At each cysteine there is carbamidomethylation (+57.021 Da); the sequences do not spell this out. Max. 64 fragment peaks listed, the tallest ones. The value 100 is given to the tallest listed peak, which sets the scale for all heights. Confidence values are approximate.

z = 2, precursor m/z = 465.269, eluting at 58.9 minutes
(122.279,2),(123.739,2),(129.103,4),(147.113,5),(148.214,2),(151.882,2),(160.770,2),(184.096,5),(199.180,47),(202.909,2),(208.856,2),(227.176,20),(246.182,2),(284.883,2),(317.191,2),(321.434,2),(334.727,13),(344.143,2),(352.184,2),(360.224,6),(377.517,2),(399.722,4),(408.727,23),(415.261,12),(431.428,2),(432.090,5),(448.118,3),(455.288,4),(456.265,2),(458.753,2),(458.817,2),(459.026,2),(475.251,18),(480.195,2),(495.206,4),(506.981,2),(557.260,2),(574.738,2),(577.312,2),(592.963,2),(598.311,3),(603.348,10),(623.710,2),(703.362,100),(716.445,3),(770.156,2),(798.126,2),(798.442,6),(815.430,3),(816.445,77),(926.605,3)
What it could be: {"ILK(succ)DNVK": 0.99}
Share of listed intensity explained: 75%
Marked peaks:
- 129.103: y1-H2O+
- 147.113: y1+
- 199.180: a2+
- 227.176: b2+
- 246.182: y2+
- 344.143: internal-K(succ)D
- 352.184: y5++
- 360.224: y3+
- 399.722: y6-H2O++
- 408.727: y6++
- 455.288: b3+
- 456.265: precursor-H2O++
- 475.251: y4+
- 557.260: internal-K(succ)DNV
- 703.362: y5+
- 798.442: y6-H2O+
- 816.445: y6+

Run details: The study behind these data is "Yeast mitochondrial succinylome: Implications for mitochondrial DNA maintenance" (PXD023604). The sample is from Saccharomyces cerevisiae. The sample: material: mitochondria (mitoplasts); genotype: wild type; extract: anti-succinyllysine enrichment. Digestion protease: trypsin. Fragmentation: HCD; instrument: LTQ Orbitrap Elite.